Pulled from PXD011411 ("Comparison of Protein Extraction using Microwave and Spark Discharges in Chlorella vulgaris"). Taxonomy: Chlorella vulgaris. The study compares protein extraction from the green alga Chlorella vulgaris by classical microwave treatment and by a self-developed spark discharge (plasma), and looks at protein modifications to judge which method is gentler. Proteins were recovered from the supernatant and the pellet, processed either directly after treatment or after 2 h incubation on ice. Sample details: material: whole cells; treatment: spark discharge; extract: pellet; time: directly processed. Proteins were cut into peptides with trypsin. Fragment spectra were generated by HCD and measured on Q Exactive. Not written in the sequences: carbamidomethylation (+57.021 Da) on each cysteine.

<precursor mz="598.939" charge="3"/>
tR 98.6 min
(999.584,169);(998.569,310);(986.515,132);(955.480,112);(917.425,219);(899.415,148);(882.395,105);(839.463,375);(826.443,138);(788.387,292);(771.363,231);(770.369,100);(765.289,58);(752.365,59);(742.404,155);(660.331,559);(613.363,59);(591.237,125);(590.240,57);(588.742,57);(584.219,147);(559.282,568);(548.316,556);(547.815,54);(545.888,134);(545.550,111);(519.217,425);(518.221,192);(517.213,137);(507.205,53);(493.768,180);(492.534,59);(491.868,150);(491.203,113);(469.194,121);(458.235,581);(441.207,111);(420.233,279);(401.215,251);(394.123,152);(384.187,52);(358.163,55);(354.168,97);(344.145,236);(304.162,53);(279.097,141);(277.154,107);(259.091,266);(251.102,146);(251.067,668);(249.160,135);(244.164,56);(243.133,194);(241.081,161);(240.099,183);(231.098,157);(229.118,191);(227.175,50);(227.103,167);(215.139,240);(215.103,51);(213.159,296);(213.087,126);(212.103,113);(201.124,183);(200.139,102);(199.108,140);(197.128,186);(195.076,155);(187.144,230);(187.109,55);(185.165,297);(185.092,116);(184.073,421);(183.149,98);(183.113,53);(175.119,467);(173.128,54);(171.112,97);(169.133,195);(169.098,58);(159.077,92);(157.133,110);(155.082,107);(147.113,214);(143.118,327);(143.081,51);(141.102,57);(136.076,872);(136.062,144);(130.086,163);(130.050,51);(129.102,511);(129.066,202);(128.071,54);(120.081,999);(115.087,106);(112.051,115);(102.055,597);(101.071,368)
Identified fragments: 175.12 -> y1 +R; 304.16 -> y2 +E; 401.22 -> y3 +P; 458.24 -> y4 +G; 559.28 -> y5 +T; 660.33 -> y6 +T; 788.39 -> y7 +Q; 917.43 -> y8 +E; 259.09 -> b2 +EE; 765.29 -> b6; 384.19 -> y3-NH3; 441.21 -> y4-NH3; 770.37 -> y7-H2O; 771.36 -> y7-NH3; 899.42 -> y8-H2O; 241.08 -> b2-H2O; 354.17 -> b3-H2O; 469.19 -> b4-H2O; 584.22 -> b5-H2O; 102.06 -> a1; 231.10 -> a2; 344.15 -> int(LDD); 358.16 -> int(ELD); 394.12 -> int(DDY); 507.21 -> int(LDDY); 101.07 -> imm. Q; 136.08 -> imm. Y
Interpretation: EELDDYLEQTTGPER [almost certain]
Modifications: none
Monoisotopic mass: 1793.7956 Da
Matched intensity: 35%
Bonds covered: 10 of 14
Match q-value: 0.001
Residues whose order the peaks leave open: L3-Y6